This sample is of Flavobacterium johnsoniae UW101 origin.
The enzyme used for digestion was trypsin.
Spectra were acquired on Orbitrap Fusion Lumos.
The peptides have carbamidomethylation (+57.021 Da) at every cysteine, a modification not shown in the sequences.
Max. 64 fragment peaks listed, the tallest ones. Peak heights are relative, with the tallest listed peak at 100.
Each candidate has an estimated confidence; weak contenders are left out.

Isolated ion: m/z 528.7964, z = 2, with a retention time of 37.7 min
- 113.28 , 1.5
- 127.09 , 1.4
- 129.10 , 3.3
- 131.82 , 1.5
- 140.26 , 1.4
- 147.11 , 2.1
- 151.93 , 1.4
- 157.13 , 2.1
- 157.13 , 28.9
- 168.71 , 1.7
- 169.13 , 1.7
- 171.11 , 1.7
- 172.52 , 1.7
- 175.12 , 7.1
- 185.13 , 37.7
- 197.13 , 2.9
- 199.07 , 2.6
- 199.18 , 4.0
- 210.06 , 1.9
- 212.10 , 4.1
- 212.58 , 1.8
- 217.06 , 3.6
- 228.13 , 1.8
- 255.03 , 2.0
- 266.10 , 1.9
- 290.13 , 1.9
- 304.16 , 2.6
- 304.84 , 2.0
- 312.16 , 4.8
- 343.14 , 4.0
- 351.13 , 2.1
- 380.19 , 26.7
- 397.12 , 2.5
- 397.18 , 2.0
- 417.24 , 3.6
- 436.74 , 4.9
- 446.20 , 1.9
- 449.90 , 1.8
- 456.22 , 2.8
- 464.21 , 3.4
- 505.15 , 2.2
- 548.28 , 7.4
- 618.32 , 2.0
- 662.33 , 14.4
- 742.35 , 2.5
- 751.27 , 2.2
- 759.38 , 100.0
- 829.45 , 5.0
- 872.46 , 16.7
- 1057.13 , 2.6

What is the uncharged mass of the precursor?
Neutral mass: 1055.578 Da; formula: (m/z − 1.00728) × 2.

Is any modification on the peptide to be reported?
No modifications to list.

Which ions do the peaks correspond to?
175.12: y1 +R, 304.16: y2 +E, 417.24: y3 +I, 548.28: y4 +M, 662.33: y5 +N, 759.38: y6 +P, 380.19: y6^2+, 872.46: y7 +I, 436.74: y7^2+, 185.13: b2 +AI, 742.35: y6-NH3, 157.13: a2, 212.10: internal PN, 343.14: internal PNM, 456.22: internal IPNM

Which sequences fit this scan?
{"AIIPNMIER": "very strong, 99%"}

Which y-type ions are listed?
y1, y2, y3, y4, y5, y6 and y7.